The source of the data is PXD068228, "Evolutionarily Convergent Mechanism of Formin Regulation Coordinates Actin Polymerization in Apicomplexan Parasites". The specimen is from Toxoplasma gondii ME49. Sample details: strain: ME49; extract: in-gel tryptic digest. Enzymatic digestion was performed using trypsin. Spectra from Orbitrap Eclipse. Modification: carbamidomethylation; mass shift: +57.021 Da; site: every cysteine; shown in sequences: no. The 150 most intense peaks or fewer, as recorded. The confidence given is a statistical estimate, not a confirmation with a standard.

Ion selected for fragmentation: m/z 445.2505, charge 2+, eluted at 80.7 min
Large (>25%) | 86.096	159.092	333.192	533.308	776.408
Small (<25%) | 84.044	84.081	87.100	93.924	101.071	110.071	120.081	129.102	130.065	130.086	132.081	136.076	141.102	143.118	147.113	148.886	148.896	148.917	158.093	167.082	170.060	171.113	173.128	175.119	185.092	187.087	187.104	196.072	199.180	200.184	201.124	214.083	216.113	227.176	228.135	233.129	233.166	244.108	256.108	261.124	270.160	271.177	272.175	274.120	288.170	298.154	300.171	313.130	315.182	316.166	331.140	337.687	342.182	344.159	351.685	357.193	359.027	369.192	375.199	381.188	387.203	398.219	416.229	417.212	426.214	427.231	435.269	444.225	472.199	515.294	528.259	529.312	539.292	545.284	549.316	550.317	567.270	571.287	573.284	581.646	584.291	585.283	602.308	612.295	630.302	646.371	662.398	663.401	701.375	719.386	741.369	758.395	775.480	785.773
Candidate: LGWSLWK, probability 99%
Elemental formula: C45H64N10O9
Precursor mass error: +0.8 ppm
Explained intensity: 77%
Bonds covered: 5 of 6
From protein: poly(ADP-ribose) glycohydrolase (TGME49_280380, A0A125YTH0)
Species: Toxoplasma gondii
Precursor neutral mass: 888.486 Da
Order not shown by the fragments: S4-L5
Marked peaks: 147.113 (y(1)); 333.192 (y(2)); 533.308 (y(4)); 719.386 (y(5)); 776.408 (y(6)); 171.113 (b(2)); 357.193 (b(3)); 129.102 (y(1)-H2O); 130.086 (y(1)-NH3); 315.182 (y(2)-H2O); 316.166 (y(2)-NH3); 515.294 (y(4)-H2O); 701.375 (y(5)-H2O); 351.685 (y(5)-NH3²⁺); 758.395 (y(6)-H2O); 426.214 (b(4)-H2O); 143.118 (a(2)); 173.128 (internal SL-CO); 201.124 (internal SL); 216.113 (internal GW-CO); 244.108 (internal GW); 256.108 (internal WS-H2O); 272.175 (internal LW-CO); 274.120 (internal WS); 300.171 (internal LW); 313.130 (internal GWS-H2O); 331.140 (internal GWS); 369.192 (internal WSL-H2O); 387.203 (internal WSL); 444.225 (internal GWSL); 573.284 (internal WSLW); 84.081 (immonium K-NH3); 86.096 (immonium L/I); 159.092 (immonium W); 87.100 (immonium L/I+i)
Likely interfering peptide: IILNFLR [z=2] - 175.119 (y(1)); 227.176 (b(2)); 435.269 (y(3)); 549.316 (y(4)); 662.398 (y(5)); 775.480 (y(6))